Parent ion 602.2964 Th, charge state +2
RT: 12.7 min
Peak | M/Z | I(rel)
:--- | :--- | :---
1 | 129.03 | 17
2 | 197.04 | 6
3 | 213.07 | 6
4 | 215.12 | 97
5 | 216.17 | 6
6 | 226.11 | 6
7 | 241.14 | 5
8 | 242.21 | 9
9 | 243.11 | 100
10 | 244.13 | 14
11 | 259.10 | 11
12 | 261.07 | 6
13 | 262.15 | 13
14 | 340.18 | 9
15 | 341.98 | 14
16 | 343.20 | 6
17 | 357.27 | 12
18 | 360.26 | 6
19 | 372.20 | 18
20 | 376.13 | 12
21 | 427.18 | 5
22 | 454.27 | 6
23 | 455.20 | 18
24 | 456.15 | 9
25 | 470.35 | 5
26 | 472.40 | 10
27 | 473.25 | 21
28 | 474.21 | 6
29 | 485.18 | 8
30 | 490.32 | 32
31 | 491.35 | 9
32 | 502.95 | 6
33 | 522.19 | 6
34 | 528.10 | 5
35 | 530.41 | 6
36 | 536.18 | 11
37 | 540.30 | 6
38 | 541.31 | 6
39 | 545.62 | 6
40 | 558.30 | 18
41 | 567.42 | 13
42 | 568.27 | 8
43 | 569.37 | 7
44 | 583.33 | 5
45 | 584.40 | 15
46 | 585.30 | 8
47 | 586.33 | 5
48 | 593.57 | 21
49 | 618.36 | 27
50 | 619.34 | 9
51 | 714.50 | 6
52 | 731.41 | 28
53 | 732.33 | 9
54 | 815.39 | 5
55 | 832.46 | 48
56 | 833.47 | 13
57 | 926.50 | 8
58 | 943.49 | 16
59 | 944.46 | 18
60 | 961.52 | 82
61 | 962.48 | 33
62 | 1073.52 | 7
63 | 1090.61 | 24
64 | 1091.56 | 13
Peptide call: LEETLQNNKD
Certainty: secure, 99%
PTMs: none
Calculated monoisotopic mass: 1202.5779 Da
Explained intensity: 71%
Cleavages seen: 8 of 9
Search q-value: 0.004
Protein's organism: Ruminiclostridium cellulolyticum
Observed mass: 1202.578 Da
Order taken from the database: K9-D10
Peak identities:
  243.11 b2
  215.12 a2
  961.52 y8
  832.46 y7
  962.48 y8 M+1
  490.32 y4
  731.41 y6
  618.36 y5
  1090.61 y9
  473.25 b4
  593.57 parent-18^2
  455.20 b4-18
  558.30 a5
  372.20 b3
  944.46 y8-17
  943.49 y8-18
  833.47 y7 M+1
  1091.56 y9 M+1
  262.15 y2
  376.13 y3
  619.34 y5 M+1
  732.33 y6 M+1
  491.35 y4 M+1
  1073.52 y9-17
  714.50 b6
  226.11 b2-17
  474.21 b4 M+1
  815.39 y7-17
  586.33 b5

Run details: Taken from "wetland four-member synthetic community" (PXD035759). Recorded for this sample: organism: Ruminiclostridium cellulolyticum + Desulfovibrio vulgaris + Methanospirillum hungatei + Methanosaeta concilii; strain: H10 + Hildenborough + JF-1 + GP6; material: cells (quad-culture cell pellet); medium: modified VM medium with 10 g/L cellulose. Protein digestion was performed with trypsin. Which instrument and fragmentation? LTQ Orbitrap Elite and HCD. Fragment m/z values are accurate only to about 0.5.